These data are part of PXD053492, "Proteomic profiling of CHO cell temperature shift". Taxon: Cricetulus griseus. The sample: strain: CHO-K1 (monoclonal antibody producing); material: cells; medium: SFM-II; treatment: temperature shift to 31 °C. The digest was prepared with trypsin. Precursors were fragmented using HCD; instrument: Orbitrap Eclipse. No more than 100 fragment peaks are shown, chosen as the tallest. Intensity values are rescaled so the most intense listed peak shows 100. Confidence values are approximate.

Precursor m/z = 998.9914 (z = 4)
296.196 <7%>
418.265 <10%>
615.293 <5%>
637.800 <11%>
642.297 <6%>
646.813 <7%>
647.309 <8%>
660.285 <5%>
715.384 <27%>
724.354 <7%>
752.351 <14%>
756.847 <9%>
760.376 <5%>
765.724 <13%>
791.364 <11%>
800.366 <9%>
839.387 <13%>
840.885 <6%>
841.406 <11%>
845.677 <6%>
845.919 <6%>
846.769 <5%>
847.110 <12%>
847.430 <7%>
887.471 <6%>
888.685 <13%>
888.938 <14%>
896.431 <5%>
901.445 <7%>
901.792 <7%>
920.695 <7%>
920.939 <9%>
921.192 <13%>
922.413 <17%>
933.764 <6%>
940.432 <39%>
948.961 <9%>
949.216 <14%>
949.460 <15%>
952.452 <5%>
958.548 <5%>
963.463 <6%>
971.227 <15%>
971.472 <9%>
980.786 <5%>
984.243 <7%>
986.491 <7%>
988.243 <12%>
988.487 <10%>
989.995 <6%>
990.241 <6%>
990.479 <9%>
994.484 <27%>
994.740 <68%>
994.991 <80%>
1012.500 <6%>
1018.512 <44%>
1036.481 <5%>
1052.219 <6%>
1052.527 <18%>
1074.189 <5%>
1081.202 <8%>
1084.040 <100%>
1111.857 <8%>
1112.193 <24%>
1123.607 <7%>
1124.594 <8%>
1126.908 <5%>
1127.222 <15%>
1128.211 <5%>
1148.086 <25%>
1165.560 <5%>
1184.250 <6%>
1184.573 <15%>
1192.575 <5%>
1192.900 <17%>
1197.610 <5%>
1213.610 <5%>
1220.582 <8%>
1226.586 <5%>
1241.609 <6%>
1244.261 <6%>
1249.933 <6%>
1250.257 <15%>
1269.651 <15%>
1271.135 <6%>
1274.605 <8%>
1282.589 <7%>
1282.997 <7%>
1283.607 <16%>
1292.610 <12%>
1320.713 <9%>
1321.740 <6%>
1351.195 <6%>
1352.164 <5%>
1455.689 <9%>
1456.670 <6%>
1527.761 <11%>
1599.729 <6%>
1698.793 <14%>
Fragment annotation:
  418.265 y(4)
  958.548 y(9)
  715.384 y(13)^2
  1084.040 y(19)^2
  1148.086 y(20)^2 +K
  765.724 y(20)^3
  1197.610 y(21)^2 +V
  1269.651 y(23)^2 +GS
  846.769 y(23)^3
  1351.195 y(24)^2 +Y
  1018.512 y(28)^3
  1081.202 y(30)^3 +ST
  1126.908 y(31)^3 +H
  1184.250 y(33)^3 +GD
  920.695 y(34)^4 +E
  948.961 y(35)^4 +L
  615.293 b(6)
  752.351 b(7) +H
  839.387 b(8) +S
  940.432 b(9) +T
  1292.610 b(13)
  646.813 b(13)^2
  1455.689 b(14) +Y
  756.847 b(15)^2 +G
  1599.729 b(16) +S
  800.366 b(16)^2
  1698.793 b(17) +V
  1282.589 b(24)^2
  1111.857 b(31)^3
  1192.575 b(33)^3 +IE
  1249.933 b(35)^3 +TA
  1527.761 y(14)-NH3
  296.196 b(3)-H2O
  922.413 b(9)-H2O
  1274.605 b(13)-H2O
  637.800 b(13)-H2O^2
  791.364 b(16)-H2O^2
  840.885 b(17)-H2O^2
  994.484 parent-H2O^4
  994.740 parent-NH3^4
  647.309 b(13)^2 M+1
  847.110 y(23)^3 M+1
  920.939 y(34)^4 M+1
  921.192 y(34)^4 M+2
  949.216 y(35)^4 M+1
  949.460 y(35)^4 M+2
  994.991 parent-NH3^4 M+1
  1112.193 b(31)^3 M+1
  1192.900 b(33)^3 M+1
  1250.257 b(35)^3 M+1
Leading candidate: LSLEGDHSTPPSAYGSVKPYTNFDAERDALNIETAVK
Certainty: fairly high, 90%
Competing matches: nothing close
Modified residues: none; Formula: C175H270N46O61; Precursor mass error: -1.9 ppm; Explained intensity: 68%; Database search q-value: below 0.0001; Residues the ladder does not order: L1-S2, G5-D6, P10-A13, P19-D24, A25-D28, A29-N31, I32-E33, T34-A35, V36-K37